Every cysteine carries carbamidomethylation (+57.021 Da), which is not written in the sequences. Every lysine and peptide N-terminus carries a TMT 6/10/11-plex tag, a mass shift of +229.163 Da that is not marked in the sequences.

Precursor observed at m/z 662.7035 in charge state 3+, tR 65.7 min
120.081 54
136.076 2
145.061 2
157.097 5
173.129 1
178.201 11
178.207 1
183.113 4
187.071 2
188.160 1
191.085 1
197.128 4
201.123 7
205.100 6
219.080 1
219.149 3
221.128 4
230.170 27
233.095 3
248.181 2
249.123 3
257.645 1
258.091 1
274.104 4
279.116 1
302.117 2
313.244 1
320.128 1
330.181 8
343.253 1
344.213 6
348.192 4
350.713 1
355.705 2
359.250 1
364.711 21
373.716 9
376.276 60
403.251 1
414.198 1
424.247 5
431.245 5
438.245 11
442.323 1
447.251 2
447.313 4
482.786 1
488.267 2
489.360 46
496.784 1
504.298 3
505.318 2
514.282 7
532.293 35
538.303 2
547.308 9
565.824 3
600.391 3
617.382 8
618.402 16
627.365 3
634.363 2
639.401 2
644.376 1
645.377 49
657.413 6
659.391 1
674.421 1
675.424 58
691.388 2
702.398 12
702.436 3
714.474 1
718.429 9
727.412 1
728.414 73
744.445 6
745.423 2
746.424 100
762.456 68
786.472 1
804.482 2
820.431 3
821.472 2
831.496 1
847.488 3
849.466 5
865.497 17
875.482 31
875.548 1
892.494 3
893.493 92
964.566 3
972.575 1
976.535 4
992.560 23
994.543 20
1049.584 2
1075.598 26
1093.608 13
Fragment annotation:
376.276: y1
489.360: y2
618.402: y3
675.424: y4
762.456: y5
447.251: y6^2
994.543: y7
547.308: y8^2
344.213: b1
431.245: b2
532.293: b3
645.377: b4
746.424: b5
893.493: b6
992.560: b7
1093.608: b8
359.250: y1-NH3
600.391: y3-H2O
657.413: y4-H2O
744.445: y5-H2O
745.423: y5-NH3
438.245: y6-H2O^2
976.535: y7-H2O
538.303: y8-H2O^2
514.282: b3-H2O
627.365: b4-H2O
728.414: b5-H2O
875.482: b6-H2O
1075.598: b8-H2O
403.251: a2
504.298: a3
617.382: a4
718.429: a5
865.497: a6
964.566: a7
145.061: internal-SG
173.129: internal-VT-CO
183.113: internal-VT-H2O
187.071: internal-GE
191.085: internal-MS-CO
201.123: internal-VT
205.100: internal-TM-CO
219.080: internal-MS
221.128: internal-TF-CO
233.095: internal-TM
249.123: internal-TF
274.104: internal-SGE
302.117: internal-TMS-H2O
320.128: internal-TMS
330.181: internal-TFV-H2O
348.192: internal-TFV
120.081: immonium F
230.170: cleaved tag
Proposed peptide: NSTLTFVTMSGELK
P(correct): 99%
Precursor mass error: -1.1 ppm
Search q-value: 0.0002
Precursor neutral mass: 1985.089 Da
Order not shown by the fragments: none

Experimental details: Taxon: Mus musculus. Sample conditions: run type: fraction series; material: liver; genotype: Hlcs floxed; time: 24 h fasted; tmt mix: eGFP-injected control and iCre-injected Hlcs liver knockout; fraction: 10. Digestion enzyme: trypsin. The peptide ions were fragmented by HCD; the mass spectrometer was Orbitrap Fusion Lumos.